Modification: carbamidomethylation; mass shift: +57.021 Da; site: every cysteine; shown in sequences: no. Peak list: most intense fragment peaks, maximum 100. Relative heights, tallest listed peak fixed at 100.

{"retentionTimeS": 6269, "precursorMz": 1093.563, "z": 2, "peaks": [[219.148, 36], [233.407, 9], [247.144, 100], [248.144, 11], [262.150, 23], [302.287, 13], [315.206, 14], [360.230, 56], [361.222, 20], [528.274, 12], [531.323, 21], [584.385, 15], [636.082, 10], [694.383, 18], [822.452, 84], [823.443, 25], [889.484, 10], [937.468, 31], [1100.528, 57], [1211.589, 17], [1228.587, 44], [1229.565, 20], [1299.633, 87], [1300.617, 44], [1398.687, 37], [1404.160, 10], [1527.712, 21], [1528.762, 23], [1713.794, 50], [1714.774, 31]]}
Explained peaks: 262.15 = y2 +SR; 361.22 = y3 +V; 531.32 = y4 +K(ac); 694.38 = y5 +Y; 822.45 = y7 +GA; 937.47 = y8 +D; 1100.53 = y9 +Y; 1228.59 = y10 +Q; 1299.63 = y11 +A; 1398.69 = y12 +V; 1713.79 = y15 +GEE; 247.14 = b2 +VF; 360.23 = b3 +L; 1211.59 = y10-NH3; 219.15 = a2
Top candidate: VFLLGEEVAQYDGAYK(ac)VSR
Match confidence: 99%
Molecular formula: C100H152N24O31
Monoisotopic mass: 2185.1055 Da
Explained intensity: 72%
Backbone bonds with an ion: 13 of 18
Observed mass: 2185.111 Da
Order not shown by the fragments: V1-F2, G5-E7, G13-A14, S18-R19

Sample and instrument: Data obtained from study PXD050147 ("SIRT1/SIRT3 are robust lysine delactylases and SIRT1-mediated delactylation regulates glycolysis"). The sample analysed here came from Homo sapiens. Sample details: strain: HepG2; material: cells; health: hepatoblastoma; genotype: wild type; extract: lysine acetylation peptide enrichment (pan anti-Kac). Peptides were produced with trypsin as the protease. Spectra were recorded on Q Exactive HF using HCD fragmentation.